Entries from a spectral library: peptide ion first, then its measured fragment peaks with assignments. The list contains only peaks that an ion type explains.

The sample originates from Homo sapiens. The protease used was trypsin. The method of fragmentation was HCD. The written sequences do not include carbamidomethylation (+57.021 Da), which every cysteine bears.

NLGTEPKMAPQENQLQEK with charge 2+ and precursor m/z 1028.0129
129.103 11 y(1)-H2O
200.140 22 a(2)
226.156 22 internal-PK
228.136 32 b(2)
258.147 11 y(2)-H2O
276.156 15 y(2)
285.156 11 b(3)
368.195 13 b(4)-H2O
386.206 24 b(4)
387.186 16 y(3)-NH3
404.215 17 y(3)
497.238 25 b(5)-H2O
515.247 20 b(5)
517.299 16 y(4)
645.359 8 y(5)
759.405 19 y(6)
769.874 11 b(14)++
770.895 70 y(13)++
826.416 13 b(15)++
853.434 11 b(8)-H2O
871.438 24 b(8)
914.454 30 y(16)++
942.473 57 b(9)
971.005 12 y(17)++
1019.014 31 precursor-H2O++
1019.508 91 precursor-NH3++
1113.558 100 y(9)
1184.595 41 y(10)
1296.623 12 b(12)
1315.627 21 y(11)
1540.786 71 y(13)
Confidence: 99%